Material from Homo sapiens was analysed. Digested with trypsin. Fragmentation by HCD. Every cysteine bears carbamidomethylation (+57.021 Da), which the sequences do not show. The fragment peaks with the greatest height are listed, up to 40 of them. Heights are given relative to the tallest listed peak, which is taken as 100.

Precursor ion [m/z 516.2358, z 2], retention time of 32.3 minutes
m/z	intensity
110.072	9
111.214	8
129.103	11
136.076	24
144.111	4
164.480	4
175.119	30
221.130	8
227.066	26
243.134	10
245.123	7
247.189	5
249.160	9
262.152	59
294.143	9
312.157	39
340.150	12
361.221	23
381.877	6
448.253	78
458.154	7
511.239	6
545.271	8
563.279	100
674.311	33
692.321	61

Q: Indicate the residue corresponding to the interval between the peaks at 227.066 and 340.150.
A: The distance between the peaks is 113.084, which fits the residue mass of leucine or isoleucine (L/I), 113.084.

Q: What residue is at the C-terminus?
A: R, that is, arginine.

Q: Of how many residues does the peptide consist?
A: It contains 9 residues.

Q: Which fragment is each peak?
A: 175.119: y1 | 227.066: b2 | 243.134: int IE | 245.123: y2-NH3 | 262.152: y2 | 312.157: a3 | 340.150: b3 | 361.221: y3 | 448.253: y4 | 545.271: y5-H2O | 563.279: y5 | 674.311: y6-H2O | 692.321: y6

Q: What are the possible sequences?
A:
1. [-17.0265]-QDIEDSVSR 0.99

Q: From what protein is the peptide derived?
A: RNA helicase aquarius (AQR, O60306), residues 483 to 491.

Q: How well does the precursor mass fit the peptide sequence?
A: +0.3 ppm, based on a calculated m/z of 516.2356.

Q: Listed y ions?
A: y1, y2, y3, y4, y5 and y6.

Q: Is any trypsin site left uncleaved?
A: There are none.